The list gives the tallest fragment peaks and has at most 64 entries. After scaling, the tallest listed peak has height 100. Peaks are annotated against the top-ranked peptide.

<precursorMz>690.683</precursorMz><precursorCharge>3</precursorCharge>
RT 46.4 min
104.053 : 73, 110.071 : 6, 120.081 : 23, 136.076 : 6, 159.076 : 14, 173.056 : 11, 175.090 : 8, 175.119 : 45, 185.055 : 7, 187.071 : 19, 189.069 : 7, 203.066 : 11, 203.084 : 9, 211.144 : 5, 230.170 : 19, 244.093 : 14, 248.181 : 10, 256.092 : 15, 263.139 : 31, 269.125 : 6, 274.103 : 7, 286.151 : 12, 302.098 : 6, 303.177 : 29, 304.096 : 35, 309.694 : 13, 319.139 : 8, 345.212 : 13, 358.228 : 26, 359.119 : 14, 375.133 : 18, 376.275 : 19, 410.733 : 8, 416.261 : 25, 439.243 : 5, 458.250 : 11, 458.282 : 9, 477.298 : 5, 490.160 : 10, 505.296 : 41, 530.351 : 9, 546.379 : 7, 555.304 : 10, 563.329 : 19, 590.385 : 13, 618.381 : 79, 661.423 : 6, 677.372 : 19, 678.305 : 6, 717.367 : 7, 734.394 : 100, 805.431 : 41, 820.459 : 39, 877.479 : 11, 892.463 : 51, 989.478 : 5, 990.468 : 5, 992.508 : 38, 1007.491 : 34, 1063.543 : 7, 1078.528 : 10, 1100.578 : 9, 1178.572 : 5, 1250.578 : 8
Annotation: 734.394: y6; 618.381: b3; 104.053: Imm-M; 892.463: y8; 175.119: y1; 505.296: b2; 805.431: y7; 820.459: b5; 992.508: b7; 304.096: int. MGD; 1007.491: y9; 303.177: y2; 358.228: b1; 416.261: y3; 120.081: Imm-F; 677.372: y5; 187.071: int. DA; 230.170: intact tag; 563.329: y4; 375.133: int. AMGD; 256.092: int. ADS-H2O; 359.119: int. GDAD; 159.076: int. SA; 244.093: int. GDA; 590.385: a3; 286.151: y2-NH3; 877.479: b6; 203.066: int. DS; 173.056: int. GD; 1078.528: y10; 203.084: int. AM; 1250.578: y12; 175.090: int. AM-CO; 319.139: int. GNF; 717.367: y6-NH3; 189.069: int. MG; 1063.543: b8; 274.103: int. ADS; 185.055: int. DS-H2O; 302.098: int. DAD; 989.478: y9-H2O; 1178.572: b9; 477.298: a2; 990.468: y9-NH3
Leading candidate: (tmt)-QFLAMGDADSAGNFLQR
Estimated probability: 99%
Monoisotopic mass: 2069.0203 Da
Matched intensity: 83%
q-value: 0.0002
From protein: Tetratricopeptide repeat protein (DQK91_13030, A0A6P1ZIW5)
Taxon: Oceanidesulfovibrio marinus
Order not fixed by the main ion series: A4-M5

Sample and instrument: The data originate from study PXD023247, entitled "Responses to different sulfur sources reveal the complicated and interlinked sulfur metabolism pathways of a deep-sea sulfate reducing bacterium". Organism(s): Oceanidesulfovibrio marinus. Conditions of this sample: run type: fraction series; strain: CS1; material: cells. Proteolysis was carried out with trypsin. Acquisition: HCD on Q Exactive Plus.